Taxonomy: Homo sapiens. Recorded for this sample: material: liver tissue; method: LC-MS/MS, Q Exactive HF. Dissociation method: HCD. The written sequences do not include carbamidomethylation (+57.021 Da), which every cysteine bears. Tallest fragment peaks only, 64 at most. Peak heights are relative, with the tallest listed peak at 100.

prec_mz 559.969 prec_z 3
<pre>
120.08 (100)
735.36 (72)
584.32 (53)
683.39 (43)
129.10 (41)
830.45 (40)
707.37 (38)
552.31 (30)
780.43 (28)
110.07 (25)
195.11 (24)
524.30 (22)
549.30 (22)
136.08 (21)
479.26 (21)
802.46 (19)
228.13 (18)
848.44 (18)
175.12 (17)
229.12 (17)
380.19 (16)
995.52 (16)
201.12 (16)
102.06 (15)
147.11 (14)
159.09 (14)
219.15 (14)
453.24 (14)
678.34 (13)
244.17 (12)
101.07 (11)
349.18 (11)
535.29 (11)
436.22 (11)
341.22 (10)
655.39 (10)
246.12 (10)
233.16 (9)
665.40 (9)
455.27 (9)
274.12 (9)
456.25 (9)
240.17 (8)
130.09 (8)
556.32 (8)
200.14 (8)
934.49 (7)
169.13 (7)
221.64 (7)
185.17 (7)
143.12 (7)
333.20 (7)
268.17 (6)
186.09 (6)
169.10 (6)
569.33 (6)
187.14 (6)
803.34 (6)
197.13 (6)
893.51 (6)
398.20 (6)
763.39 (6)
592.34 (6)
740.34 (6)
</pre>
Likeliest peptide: RALNEVFIGESLSSR
ID confidence: firm, 99%
Mods: none; Chemical formula: C72H120N22O24; Calculated mass: 1676.8846 Da; Bonds covered: 9 of 14; Protein match: NAD kinase 2, mitochondrial (NADK2, Q4G0N4); Species: Homo sapiens; Order not shown by the fragments: R1-N4, S11-L12
Assigned peaks: 175.12 y1 | 349.18 y3 | 549.30 y5 | 678.34 y6 | 735.36 y7 | 848.44 y8 | 995.52 y9 | 455.27 b4 | 584.32 b5 | 683.39 b6 | 830.45 b7 | 556.32 a5 | 655.39 a6 | 802.46 a7 | 456.25 internal LNEV | 102.06 imm(E) | 120.08 imm(F)